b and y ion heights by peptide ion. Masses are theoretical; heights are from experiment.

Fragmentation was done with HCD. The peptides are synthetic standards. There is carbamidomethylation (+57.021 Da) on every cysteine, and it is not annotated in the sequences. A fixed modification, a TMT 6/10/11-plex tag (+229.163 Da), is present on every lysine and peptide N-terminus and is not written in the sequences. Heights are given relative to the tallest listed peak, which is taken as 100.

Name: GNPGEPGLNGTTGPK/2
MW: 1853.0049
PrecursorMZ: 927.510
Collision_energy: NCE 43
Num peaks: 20
287.1917 51 b1
376.2757 20 y1
401.2346 100 b2
473.3285 55 y2
498.2874 12 b3
530.3500 52 y3
555.3088 35 b4
585.8376 4 y10(2+)
631.3976 30 y4
684.3514 60 b5
732.4453 8 y5
789.4668 17 y6
838.4257 10 b7
903.5097 14 y7
951.5097 4 b8
1016.5938 3 y8
1065.5526 3 b9
1073.6152 4 y9
1170.6680 19 y10
1453.7848 3 y13

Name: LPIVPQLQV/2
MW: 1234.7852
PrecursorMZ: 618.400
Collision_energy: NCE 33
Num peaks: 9
246.1448 9 y2
343.2543 19 b1
359.2289 5 y3
440.3070 1 b2
553.3911 19 b3
584.3402 11 y5
652.4595 100 b4
877.5709 20 b6
990.6549 7 b7

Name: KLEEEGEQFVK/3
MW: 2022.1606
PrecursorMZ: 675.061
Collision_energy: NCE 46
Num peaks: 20
294.2177 23 b1(2+)
350.7597 13 b2(2+)
376.2757 100 y1
415.2810 48 b3(2+)
475.3441 50 y2
479.8023 40 b4(2+)
544.3236 31 b5(2+)
572.8344 28 b6(2+)
587.4281 35 b1
622.4125 26 y3
637.3557 31 b7(2+)
700.5121 9 b2
701.3849 17 b8(2+)
750.4711 9 y4
829.5547 16 b3
936.5352 6 y6
958.5974 11 b4
1087.6399 12 b5
1144.6614 8 b6
1273.7040 12 b7

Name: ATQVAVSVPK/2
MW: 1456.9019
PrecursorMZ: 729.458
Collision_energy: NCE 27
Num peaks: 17
301.2073 12 b1
376.2757 6 y1
402.2550 8 b2
473.3285 100 y2
530.3136 16 b3
572.3969 8 y3
629.3820 26 b4
659.4290 30 y4
700.4191 21 b5
758.4974 14 y5
799.4875 28 b6
829.5345 25 y6
886.5195 15 b7
928.6029 8 y7
985.5880 27 b8
1056.6615 4 y8
1157.7091 7 y9

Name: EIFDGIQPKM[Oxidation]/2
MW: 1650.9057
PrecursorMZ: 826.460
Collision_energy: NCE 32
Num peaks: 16
359.2128 42 b1
472.2969 32 b2
523.3112 1 y2
619.3653 17 b3
620.3639 43 y3
734.3922 100 b4
743.9371 41 b9(2+)
748.4225 8 y4
791.4137 29 b5
861.5065 2 y5
904.4977 38 b6
918.5280 23 y6
1032.5563 62 b7
1033.5549 34 y7
1180.6234 7 y8
1293.7074 4 y9

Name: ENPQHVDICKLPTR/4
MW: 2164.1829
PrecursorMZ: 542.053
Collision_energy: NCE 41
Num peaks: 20
175.1190 16 y1
359.2128 23 b1
373.2194 10 y3
418.2166 7 b5(2+)
422.2843 2 y5(2+)
473.2557 100 b2
486.3035 4 y4
489.9483 2 y10(3+)
502.2997 5 y6(2+)
525.2643 5 b7(2+)
558.8417 23 y7(2+)
570.3085 9 b3
616.3552 24 y8(2+)
665.8893 18 y9(2+)
698.3671 41 b4
734.4188 8 y10(2+)
835.4260 1 b5
1003.5920 2 y6
1116.6760 1 y7
1231.7030 3 y8